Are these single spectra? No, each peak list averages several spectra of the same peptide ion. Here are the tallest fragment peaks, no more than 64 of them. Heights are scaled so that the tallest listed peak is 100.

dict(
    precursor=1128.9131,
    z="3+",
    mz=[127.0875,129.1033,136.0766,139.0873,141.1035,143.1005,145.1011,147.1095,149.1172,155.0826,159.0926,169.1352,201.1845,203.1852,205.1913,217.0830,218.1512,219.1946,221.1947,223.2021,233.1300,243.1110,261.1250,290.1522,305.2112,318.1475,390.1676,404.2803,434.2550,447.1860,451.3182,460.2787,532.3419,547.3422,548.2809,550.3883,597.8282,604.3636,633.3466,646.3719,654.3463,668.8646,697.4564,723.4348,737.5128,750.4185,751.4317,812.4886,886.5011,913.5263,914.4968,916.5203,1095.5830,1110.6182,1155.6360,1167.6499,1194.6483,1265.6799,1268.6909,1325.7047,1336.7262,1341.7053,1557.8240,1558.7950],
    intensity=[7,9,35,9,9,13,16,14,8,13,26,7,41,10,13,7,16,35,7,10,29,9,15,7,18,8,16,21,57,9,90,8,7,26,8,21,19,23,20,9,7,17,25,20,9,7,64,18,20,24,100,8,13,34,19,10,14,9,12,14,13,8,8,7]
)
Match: [iTRAQ8plex]-EIGFYPVGTGPYELDTWNQTDFVK[iTRAQ8plex]
Est. probability: 99%
Chemical formula: C144[13C]14H230N34[15N]2O46
Intensity explained: 65%
Backbone bonds with an ion: 16 of 23
Protein match: Glutathione-binding protein GsiB (gsiB, P75797)
Residues: 177-200
Residues the ladder does not order: P6-V7, P11-T16, N18-Q19
Peaks accounted for:
451.32,y_1+
550.39,y_2+
697.46,y_3+
812.49,y_4+
913.53,y_5+
1155.64,y_7+
1341.71,y_8+
434.26,b_1+
547.34,b_2+
604.36,b_3+
751.43,b_4+
914.50,b_5+
1110.62,b_7+
1167.65,b_8+
1268.69,b_9+
1325.70,b_10+
723.43,a_4+
886.50,a_5+
127.09,internal GP-CO
155.08,internal GP
217.08,internal DT
233.13,internal YP-CO
243.11,internal NQ
261.13,internal YP
318.15,internal GPY
390.17,internal PYE
447.19,internal GPYE
136.08,imm. Y
159.09,imm. W
305.21,whole tag

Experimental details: In terms of species, the sample is from Escherichia coli. Fragmentation mode: HCD.